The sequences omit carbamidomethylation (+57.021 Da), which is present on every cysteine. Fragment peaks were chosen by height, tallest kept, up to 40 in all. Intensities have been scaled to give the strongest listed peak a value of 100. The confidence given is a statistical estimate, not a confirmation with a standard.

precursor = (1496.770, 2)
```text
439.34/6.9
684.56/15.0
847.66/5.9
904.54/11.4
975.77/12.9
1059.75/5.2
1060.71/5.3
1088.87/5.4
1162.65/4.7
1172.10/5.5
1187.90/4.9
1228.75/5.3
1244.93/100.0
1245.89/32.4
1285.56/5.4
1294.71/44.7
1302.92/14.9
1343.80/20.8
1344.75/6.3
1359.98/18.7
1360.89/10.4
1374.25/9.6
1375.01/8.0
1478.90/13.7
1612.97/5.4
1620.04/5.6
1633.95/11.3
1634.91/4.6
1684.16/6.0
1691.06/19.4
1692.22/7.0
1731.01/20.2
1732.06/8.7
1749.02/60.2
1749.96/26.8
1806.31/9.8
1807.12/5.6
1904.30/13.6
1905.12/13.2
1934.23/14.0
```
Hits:
- EYIPSVEAGLKDAMEN(deam)GVLAGYPLIDVK (almost certain, 98%)
PTMs: deamidation on N16
Elemental formula: C135H214N30O44S
Monoisotopic mass: 2991.5151 Da
Matched intensity: 72%
Cleavages seen: 11 of 27
From protein: Elongation factor G (fusA, A6QEJ9)
Residues: 536-563
Organism: Staphylococcus aureus
Order not fixed by the main ion series: E1-L10, K11-D12, M14-E15, G17-V18, P23-D26, V27-K28
Labelled peaks: {"684.56": "y6", "847.66": "y7", "904.54": "y8", "975.77": "y9", "1088.87": "y10", "1244.93": "y12", "1359.98": "y13", "1620.04": "y15", "1691.06": "y16", "1934.23": "y18", "1059.75": "b10", "1302.92": "b12", "1633.95": "b15", "1749.02": "b16", "1905.12": "b18", "1374.25": "b26 2+", "1285.56": "y25-H2O 2+", "1731.01": "b16-H2O", "1245.89": "y12 isotope", "1360.89": "y13 isotope", "1634.91": "b15 isotope", "1692.22": "y16 isotope", "1732.06": "b16-H2O isotope", "1749.96": "b16 isotope"}

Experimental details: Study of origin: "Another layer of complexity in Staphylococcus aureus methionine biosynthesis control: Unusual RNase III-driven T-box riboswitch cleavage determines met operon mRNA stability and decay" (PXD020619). Organism(s): Staphylococcus aureus subsp. aureus str. Newman. Sample conditions: strain: Newman; material: cells; medium: chemically defined medium without methionine; treatment: methionine addition after methionine deprivation; dose: 10 mM methionine; time: 60 min after methionine addition; method: Orbitrap Elite, label-free. Cleaved with trypsin. Peptide fragmentation: CID. Fragments were measured at unit resolution, so match them within 0.5 m/z.